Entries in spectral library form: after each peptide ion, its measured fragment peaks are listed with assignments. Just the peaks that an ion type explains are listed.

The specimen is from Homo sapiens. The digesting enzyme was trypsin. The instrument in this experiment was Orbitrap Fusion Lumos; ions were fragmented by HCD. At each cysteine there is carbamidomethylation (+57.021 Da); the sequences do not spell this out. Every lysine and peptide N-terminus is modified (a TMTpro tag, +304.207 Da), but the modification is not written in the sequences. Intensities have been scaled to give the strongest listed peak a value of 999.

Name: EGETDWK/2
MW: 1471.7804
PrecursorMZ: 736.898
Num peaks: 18
305.214 191 intact tag
406.262 55 a1
434.257 295 b1
451.320 377 y1
491.278 58 b2
592.327 50 a3
620.320 230 b3
637.398 788 y2
721.368 135 b4
727.892 74 parent-H2O 2+
752.425 130 y3
836.394 999 b5
853.472 217 y4
982.515 51 y5
994.477 80 a6
1021.520 55 y6-H2O
1022.472 166 b6
1039.535 262 y6
Confidence: 99%

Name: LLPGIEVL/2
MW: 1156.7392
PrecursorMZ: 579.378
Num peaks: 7
231.170 168 y2
397.208 153 int(PGIE)
418.299 342 b1
531.383 904 b2
685.457 999 b4
798.541 323 b5
927.583 350 b6
Confidence: 98%

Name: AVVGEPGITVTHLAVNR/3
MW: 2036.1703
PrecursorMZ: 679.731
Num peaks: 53
110.071 72 H immonium
155.082 163 int(PG)
173.128 51 int(TV-CO)
175.119 73 y1
187.071 51 int(GE)
201.123 26 int(TV)
239.114 43 int(TH)
251.150 27 int(HL)
268.166 88 int(PGI)
272.135 33 y2-NH3
289.162 44 y2
348.257 23 a1
355.209 108 y6 2+
369.214 83 int(PGIT)
376.252 166 b1
388.230 56 y3
405.733 79 y7 2+
447.326 25 a2
455.268 24 y8 2+
459.268 238 y4
475.321 355 b2
505.791 81 y9 2+
572.352 282 y5
574.389 305 b3
630.364 24 y12-H2O 2+
630.866 28 y12-H2O 2+ isotope
631.411 308 b4
639.370 147 y12 2+
639.872 158 y12 2+ isotope
674.062 33 parent-NH3 3+
709.410 322 y6
732.458 124 a5
760.453 999 b5
810.458 503 y7
896.516 20 b7-H2O
909.526 252 y8
914.527 340 b7
992.563 24 y9-H2O
993.554 33 y9-NH3
999.616 26 a8
1010.573 504 y9
1027.611 68 b8
1110.648 25 b9-H2O
1123.657 51 y10
1128.659 28 b9
1180.678 118 y11
1260.713 25 y12-NH3
1277.731 216 y12
1278.734 230 y12 isotope
1463.794 45 y14
1464.798 68 y14 isotope
1562.862 22 y15
1563.864 35 y15 isotope
Confidence: 99%